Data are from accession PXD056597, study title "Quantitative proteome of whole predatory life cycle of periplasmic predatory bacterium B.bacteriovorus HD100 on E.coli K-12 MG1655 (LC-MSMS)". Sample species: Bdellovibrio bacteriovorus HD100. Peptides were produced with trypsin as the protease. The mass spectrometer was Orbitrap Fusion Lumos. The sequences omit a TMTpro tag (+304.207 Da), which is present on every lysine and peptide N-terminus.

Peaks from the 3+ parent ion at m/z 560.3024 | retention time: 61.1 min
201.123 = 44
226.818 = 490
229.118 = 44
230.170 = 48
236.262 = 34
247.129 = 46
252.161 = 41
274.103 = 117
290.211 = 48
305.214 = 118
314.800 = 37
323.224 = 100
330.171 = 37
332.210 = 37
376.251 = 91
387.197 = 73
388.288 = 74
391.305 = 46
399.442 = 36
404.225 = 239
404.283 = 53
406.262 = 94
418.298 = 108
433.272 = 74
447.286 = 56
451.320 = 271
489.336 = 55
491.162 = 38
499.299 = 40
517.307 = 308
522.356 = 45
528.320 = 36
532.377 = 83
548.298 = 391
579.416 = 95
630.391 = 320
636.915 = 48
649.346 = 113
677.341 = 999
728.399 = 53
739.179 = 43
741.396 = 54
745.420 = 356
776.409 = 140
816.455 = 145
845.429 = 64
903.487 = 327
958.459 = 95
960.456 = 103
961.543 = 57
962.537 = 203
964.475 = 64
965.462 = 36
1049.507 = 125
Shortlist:
1. AGDEVSADLLTQR, secure
Modifications: only the fixed ones; Error: -0.3 ppm; Cleavages seen: 10 of 12; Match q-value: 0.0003; Source protein: Probable DNA-binding stress protein (Bd1236, Q6MNL2); Location: 139-151; Protein's organism: Bdellovibrio bacteriovorus; Precursor neutral mass: 1677.885 Da; Order taken from the database: T11-R13
Explained peaks: 677.341 (b4), 548.298 (b3), 745.420 (y6), 903.487 (y8), 630.391 (y5), 517.307 (y4), 404.225 (y3), 816.455 (y7), 776.409 (b5), 1049.507 (b8), 305.214 (whole tag), 274.103 (int. SAD), 649.346 (a4), 376.251 (b1), 433.272 (b2), 387.197 (y3-NH3), 845.429 (b6-H2O), 728.399 (y6-NH3), 229.118 (int. EV), 201.123 (int. EV-CO), 499.299 (y4-H2O)